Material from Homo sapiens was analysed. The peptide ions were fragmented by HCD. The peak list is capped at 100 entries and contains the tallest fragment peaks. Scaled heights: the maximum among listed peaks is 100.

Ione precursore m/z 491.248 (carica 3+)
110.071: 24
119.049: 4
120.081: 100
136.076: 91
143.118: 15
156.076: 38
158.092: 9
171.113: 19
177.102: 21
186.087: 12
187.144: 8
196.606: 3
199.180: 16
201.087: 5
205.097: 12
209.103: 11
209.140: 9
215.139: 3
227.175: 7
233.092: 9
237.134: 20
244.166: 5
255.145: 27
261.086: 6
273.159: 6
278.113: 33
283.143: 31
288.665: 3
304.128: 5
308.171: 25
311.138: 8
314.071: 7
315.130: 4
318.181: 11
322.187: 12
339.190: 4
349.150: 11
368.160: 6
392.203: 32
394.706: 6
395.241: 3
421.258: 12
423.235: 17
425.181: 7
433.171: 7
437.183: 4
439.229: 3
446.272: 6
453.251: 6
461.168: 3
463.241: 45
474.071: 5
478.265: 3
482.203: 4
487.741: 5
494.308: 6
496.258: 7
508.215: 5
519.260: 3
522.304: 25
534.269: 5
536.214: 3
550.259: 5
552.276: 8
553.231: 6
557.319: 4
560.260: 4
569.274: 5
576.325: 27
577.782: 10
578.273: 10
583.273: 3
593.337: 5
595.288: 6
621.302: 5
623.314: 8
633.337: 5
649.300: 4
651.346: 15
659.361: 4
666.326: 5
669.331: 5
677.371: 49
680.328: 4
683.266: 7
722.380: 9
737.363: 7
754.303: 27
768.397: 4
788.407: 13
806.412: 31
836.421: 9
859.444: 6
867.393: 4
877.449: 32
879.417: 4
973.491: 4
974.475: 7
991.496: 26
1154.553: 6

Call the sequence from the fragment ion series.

For the precursor at m/z 491.248 in charge state 3+, the neutral mass is 1470.722 Da.

Series: y; read from: C-terminus; start: water plus a proton (19.018):
y1 156.076: +137.058 = H
y2 255.145: +99.069 = V
y3 392.203: +137.058 = H
y4 463.241: +71.038 = A
y5 576.325: +113.084 = L/I
y6 677.371: +101.046 = T
y7 806.412: +129.041 = E
y8 877.449: +71.037 = A
y9 991.496: +114.047 = N
y10 1154.553: +163.057 = Y
From the last y ion to the whole peptide (MH+): 317.18 = a gap, not read here

Stepping through the b ions from the N-terminus, beginning from a proton (1.007):
b2 171.113: +170.106 = tentatively A + V, or G + L/I, order unknown
b3 318.181: +147.068 = F
b5 595.288: +277.107 = tentatively N + Y, order unknown
b6 666.326: +71.038 = A

Sequence with mass gaps: <gap 170.106>FYNAETLAHVH. L = Leu or Ile.

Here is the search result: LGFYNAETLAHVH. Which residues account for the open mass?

Gap 170.106 -> LG (170.106)
Peptide mass: 1470.726 Da (calculated).

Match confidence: near certain
Ion assignments: 156.076 = y1, 255.145 = y2, 392.203 = y3, 196.606 = y3^2+, 463.241 = y4, 576.325 = y5, 288.665 = y5^2+, 677.371 = y6, 339.190 = y6^2+, 806.412 = y7, 877.449 = y8, 439.229 = y8^2+, 991.496 = y9, 496.258 = y9^2+, 1154.553 = y10, 577.782 = y10^2+, 171.113 = b2, 318.181 = b3, 595.288 = b5, 666.326 = b6, 237.134 = y2-H2O, 659.361 = y6-H2O, 788.407 = y7-H2O, 394.706 = y7-H2O^2+, 859.444 = y8-H2O, 973.491 = y9-H2O, 974.475 = y9-NH3, 487.741 = y9-NH3^2+, 569.274 = y10-NH3^2+, 649.300 = b6-NH3, 143.118 = a2, 158.092 = int(NA-CO), 177.102 = int(GF-CO), 186.087 = int(NA), 187.144 = int(TL-CO), 201.087 = int(AE), 205.097 = int(GF), 209.103 = int(AH), 215.139 = int(TL), 278.113 = int(YN), 283.143 = int(FY-CO), 308.171 = int(AHV), 311.138 = int(FY), 315.130 = int(NAE), 322.187 = int(LAH), 349.150 = int(YNA), 368.160 = int(GFY), 421.258 = int(LAHV), 423.235 = int(TLAH), 425.181 = int(FYN), 482.203 = int(GFYN), 110.071 = H immonium, 120.081 = F immonium, 136.076 = Y immonium